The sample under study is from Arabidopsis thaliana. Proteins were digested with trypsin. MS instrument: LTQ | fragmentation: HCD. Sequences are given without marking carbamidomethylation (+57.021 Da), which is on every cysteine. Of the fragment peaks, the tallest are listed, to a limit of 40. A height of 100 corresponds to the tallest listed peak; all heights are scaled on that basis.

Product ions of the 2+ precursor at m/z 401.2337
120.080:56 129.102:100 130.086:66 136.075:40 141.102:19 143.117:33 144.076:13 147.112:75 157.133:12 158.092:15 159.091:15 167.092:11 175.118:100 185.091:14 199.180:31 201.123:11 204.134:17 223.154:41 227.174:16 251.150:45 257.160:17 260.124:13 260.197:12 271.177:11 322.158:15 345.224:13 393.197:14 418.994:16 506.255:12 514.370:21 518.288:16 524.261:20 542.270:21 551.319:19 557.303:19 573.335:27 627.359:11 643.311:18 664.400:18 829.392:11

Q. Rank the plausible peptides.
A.
- HLGFSIK | high, 98%

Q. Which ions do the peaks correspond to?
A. 120.080 -> Imm-F, 129.102 -> y1-H2O, 130.086 -> y1-NH3, 147.112 -> y1, 223.154 -> a2, 251.150 -> b2, 260.197 -> y2, 524.261 -> b5-H2O, 542.270 -> b5, 551.319 -> y5, 664.400 -> y6

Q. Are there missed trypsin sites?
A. The peptide contains none.

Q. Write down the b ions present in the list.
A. b2 and b5.

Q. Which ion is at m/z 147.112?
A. m/z 147.112, ion y1, the last residue (K), charge 1+.